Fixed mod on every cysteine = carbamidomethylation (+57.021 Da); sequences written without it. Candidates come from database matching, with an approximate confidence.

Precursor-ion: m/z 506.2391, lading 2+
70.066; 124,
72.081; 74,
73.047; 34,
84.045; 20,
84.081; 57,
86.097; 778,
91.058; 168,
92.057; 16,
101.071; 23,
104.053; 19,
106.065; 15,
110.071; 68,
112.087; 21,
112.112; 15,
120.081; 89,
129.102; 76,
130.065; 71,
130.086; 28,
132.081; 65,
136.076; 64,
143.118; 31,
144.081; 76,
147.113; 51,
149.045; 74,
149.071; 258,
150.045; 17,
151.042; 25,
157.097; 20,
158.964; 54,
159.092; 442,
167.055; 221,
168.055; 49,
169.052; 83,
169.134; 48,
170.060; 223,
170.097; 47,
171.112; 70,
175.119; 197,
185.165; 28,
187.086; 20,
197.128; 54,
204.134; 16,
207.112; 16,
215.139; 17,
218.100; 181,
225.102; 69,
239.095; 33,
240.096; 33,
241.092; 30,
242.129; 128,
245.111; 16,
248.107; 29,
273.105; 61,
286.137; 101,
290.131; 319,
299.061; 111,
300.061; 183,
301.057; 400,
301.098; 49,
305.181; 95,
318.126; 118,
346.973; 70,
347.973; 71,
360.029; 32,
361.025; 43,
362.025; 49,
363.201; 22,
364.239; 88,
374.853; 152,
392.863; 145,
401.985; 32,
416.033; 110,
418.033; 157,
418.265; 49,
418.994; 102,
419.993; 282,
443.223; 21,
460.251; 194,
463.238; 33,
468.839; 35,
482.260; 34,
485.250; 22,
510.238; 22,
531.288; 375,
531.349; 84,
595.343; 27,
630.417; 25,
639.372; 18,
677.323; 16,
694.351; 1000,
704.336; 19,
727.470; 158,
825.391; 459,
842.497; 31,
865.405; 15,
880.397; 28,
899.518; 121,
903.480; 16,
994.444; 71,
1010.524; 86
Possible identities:
1. WMYAGVER (0.99)
Mass error: -0.7 ppm
Matched intensity: 33%
Bond coverage: 5 of 7
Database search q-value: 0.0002
Protein's organism: Nitrososphaera viennensis
Measured neutral mass: 1010.464 Da
Stretches of unproven order: G5-E7
Ion assignments: [(72.081, "V immonium"), (84.045, "E-H2O immonium"), (104.053, "M immonium"), (112.087, "R-NH3 immonium"), (136.076, "Y immonium"), (159.092, "W immonium"), (175.119, "y1+"), (290.131, "a2+"), (318.126, "b2+"), (443.223, "y4-NH3+"), (460.251, "y4+"), (531.288, "y5+"), (677.323, "y6-NH3+"), (694.351, "y6+"), (825.391, "y7+")]

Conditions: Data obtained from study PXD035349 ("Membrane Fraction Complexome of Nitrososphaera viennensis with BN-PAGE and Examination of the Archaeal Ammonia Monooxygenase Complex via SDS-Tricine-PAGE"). Sample from Nitrososphaera viennensis EN76. Membrane fractions were isolated by ultracentrifugation, solubilised with DDM and separated by 3-12% BN-PAGE or 15% SDS-Tricine-PAGE. Gel bands were reduced, alkylated and digested with trypsin, chymotrypsin or GluC, then desalted on C18 StageTips. Analysis by nanoLC-MS/MS on a Q Exactive HF-X with HCD. enzyme=trypsin. Fragment m/z values are singly charged equivalents where a charge could be assigned, and as recorded otherwise.